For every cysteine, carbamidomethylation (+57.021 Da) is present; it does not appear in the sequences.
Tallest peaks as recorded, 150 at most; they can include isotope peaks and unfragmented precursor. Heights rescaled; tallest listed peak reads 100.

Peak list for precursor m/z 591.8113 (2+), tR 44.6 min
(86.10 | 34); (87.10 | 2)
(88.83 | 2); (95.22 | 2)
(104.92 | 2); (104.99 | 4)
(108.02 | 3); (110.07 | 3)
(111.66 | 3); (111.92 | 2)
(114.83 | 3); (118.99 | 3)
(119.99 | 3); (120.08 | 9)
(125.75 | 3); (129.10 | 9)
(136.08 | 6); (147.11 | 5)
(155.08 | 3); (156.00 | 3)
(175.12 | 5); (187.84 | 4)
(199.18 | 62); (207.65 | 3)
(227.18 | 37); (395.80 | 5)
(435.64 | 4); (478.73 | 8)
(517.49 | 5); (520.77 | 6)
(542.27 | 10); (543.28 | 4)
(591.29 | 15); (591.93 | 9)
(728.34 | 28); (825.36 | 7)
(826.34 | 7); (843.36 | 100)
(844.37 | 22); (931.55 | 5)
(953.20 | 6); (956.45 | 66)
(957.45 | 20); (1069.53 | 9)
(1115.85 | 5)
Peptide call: LLIN[Deamidated]GEFGYR (secure)
Mods: deamidation on N4; Chemical formula: C55H83N13O16; Theoretical neutral mass: 1181.6081 Da; Precursor mass error: -0.0 ppm; Explained intensity: 78%; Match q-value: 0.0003; Precursor neutral mass: 1181.608 Da
Peaks accounted for: 86.10 [imm(L/I)] | 87.10 [imm(L/I) isotope] | 120.08 [imm(F)] | 136.08 [imm(Y)] | 175.12 [y1] | 199.18 [a2] | 227.18 [b2] | 478.73 [y8++] | 542.27 [y4] | 728.34 [y6] | 825.36 [y7-H2O] | 826.34 [y7-NH3] | 843.36 [y7] | 844.37 [y7 isotope] | 956.45 [y8] | 957.45 [y8 isotope] | 1069.53 [y9]

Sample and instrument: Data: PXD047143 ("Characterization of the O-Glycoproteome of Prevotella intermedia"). Organism of origin: Prevotella intermedia ATCC 25611 = DSM 20706. Sample details: strain: ATCC 25611. The protease here was trypsin. Acquisition instrument: Orbitrap Fusion Lumos.